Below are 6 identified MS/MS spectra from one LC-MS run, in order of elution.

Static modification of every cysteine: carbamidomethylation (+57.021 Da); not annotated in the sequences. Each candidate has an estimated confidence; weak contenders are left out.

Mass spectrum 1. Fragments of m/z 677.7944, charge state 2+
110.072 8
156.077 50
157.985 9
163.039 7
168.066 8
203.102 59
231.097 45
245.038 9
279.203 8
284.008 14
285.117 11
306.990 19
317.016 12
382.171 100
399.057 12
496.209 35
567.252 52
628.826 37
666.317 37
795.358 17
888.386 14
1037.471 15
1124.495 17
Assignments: y1 156.077, y2 285.117, y3 382.171, y4 496.209, y5 567.252, y6 666.317, y7 795.358, y9 1037.471, y10 1124.495, b2 231.097, a2 203.102, imm H 110.072
Rank 1: TESNQEVANPEH
Estimated probability: 0.99
Theoretical neutral mass: 1353.5797 Da
Intensity explained: 75%
Residues the ladder does not order: T1-E2, N4-Q5

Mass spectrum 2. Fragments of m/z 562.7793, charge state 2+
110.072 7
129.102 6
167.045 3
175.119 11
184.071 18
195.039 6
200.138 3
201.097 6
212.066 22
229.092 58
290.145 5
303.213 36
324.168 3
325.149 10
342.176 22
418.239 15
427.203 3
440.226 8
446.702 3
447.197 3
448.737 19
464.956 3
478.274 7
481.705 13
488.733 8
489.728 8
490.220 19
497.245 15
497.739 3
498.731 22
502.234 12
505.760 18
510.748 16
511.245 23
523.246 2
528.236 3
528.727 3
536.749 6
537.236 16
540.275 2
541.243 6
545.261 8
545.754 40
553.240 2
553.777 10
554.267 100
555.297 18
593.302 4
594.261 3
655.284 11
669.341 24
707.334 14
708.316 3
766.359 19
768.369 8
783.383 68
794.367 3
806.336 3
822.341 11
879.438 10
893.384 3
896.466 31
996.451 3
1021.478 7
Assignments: y2 303.213, y3 418.239, y4 555.297, y5 669.341, y6 783.383, y7 896.466, y7²⁺ 448.737, y8²⁺ 505.760, b2 229.092, b3 342.176, b7 822.341, b8²⁺ 489.728, y1-H2O 129.102, y6-NH3 766.359, y7-NH3 879.438, y7-NH3²⁺ 440.226, y8-NH3²⁺ 497.245, b2-NH3 212.066, b3-H2O 324.168, b3-NH3 325.149, b5-NH3 553.240, a2 201.097, precursor-H2O²⁺ 553.777, precursor-NH3²⁺ 554.267, imm H 110.072
Rank 1: NNLNNHDRK
Estimated probability: 0.99
Theoretical neutral mass: 1123.5483 Da
Intensity explained: 62%
Residues the ladder does not order: none

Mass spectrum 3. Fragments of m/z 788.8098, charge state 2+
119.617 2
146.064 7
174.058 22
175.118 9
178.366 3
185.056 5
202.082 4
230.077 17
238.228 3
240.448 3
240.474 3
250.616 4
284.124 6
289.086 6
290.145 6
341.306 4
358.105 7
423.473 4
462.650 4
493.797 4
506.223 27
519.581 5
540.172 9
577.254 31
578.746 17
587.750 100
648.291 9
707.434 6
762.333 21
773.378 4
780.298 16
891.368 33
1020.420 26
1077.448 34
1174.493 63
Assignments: y1 175.118, y2 290.145, y4 506.223, y5 577.254, y6 648.291, y7 762.333, y8 891.368, y9 1020.420, y10 1077.448, y11 1174.493, y11²⁺ 587.750, b1 174.058, b2 289.086, y11-H2O²⁺ 578.746, b5-NH3 540.172, a1 146.064, precursor-NH3²⁺ 780.298, int(DN-CO) 202.082, int(DN) 230.077, int(PGE) 284.124
Rank 1: [+42.0106]-MDNPGEENAASEDR
Estimated probability: 0.99
Theoretical neutral mass: 1575.6107 Da
Intensity explained: 88%
Residues the ladder does not order: S11-E12

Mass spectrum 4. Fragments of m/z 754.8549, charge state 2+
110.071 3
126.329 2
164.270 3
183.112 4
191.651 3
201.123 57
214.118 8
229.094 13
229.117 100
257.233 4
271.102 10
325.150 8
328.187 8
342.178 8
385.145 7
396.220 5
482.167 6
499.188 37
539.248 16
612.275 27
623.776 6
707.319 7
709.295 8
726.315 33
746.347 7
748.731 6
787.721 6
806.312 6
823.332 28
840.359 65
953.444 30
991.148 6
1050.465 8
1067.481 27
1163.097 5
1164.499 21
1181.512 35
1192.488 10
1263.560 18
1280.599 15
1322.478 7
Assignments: y2 271.102, y3 385.145, y4 499.188, y5 612.275, y6 726.315, y7 840.359, y8 953.444, y9 1067.481, y10 1181.512, y11 1280.599, b2 229.117, b3 328.187, y4-NH3 482.167, y6-NH3 709.295, y7-NH3 823.332, y9-NH3 1050.465, y10-NH3 1164.499, y11-NH3 1263.560, b5-NH3 539.248, a2 201.123, precursor-NH3²⁺ 746.347, int(VN) 214.118, int(NN) 229.094, int(NNL) 342.178, imm H 110.071
Rank 1: VEVNNLNNLNNHD
Estimated probability: 0.99
Theoretical neutral mass: 1507.7015 Da
Intensity explained: 87%
Residues the ladder does not order: V1-E2, H12-D13

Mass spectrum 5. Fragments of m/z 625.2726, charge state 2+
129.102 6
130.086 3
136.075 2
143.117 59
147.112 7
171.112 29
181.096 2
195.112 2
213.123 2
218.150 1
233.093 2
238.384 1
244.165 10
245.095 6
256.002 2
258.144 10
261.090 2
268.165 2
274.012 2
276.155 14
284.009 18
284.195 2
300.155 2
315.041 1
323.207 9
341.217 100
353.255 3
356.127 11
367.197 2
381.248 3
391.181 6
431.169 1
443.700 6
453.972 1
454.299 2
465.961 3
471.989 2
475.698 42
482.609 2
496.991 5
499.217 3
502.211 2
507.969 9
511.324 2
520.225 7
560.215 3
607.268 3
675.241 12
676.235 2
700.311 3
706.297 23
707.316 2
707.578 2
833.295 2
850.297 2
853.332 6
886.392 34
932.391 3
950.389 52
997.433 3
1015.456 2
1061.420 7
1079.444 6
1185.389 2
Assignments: y1 147.112, y2 276.155, y3 391.181, y4 520.225, y5 706.297, y6 853.332, y7 950.389, y7²⁺ 475.698, b2 171.112, b3 300.155, y1-H2O 129.102, y1-NH3 130.086, y2-H2O 258.144, y4-H2O 502.211, y7-CH4SO 886.392, y7-CH4SO²⁺ 443.700, y8-H2O 1061.420, a2 143.117, int(PM[+15.9949]) 245.095, int(EPM[+15.9949]W) 560.215, int(PM[+15.9949]WED) 675.241
Rank 1: GIEPM[+15.9949]WEDEK
Estimated probability: 0.99
Theoretical neutral mass: 1248.5333 Da
Intensity explained: 58%
Residues the ladder does not order: G1-I2

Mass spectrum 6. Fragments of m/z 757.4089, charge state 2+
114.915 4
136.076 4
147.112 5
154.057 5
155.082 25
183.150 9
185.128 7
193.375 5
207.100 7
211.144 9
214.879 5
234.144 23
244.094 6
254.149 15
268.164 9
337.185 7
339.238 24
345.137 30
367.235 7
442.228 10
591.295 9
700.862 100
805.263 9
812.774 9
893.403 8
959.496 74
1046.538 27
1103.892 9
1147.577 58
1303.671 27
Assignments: y1 147.112, y2 234.144, y5 591.295, y9 959.496, y10 1046.538, y11 1147.577, y13 1303.671, y14²⁺ 700.862, b2 211.144, b3 268.164, b4 367.235, a2 183.150, a4 339.238, int(PG) 155.082, int(PGV) 254.149, int(PGVTS) 442.228
Rank 1: IPGVTSPGTLIEDSK
Estimated probability: 0.99
Theoretical neutral mass: 1512.8035 Da
Intensity explained: 79%
Residues the ladder does not order: P7-L10, I11-D13

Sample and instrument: In terms of species, the sample is from Homo sapiens. Tandem mass spectra were obtained by HCD.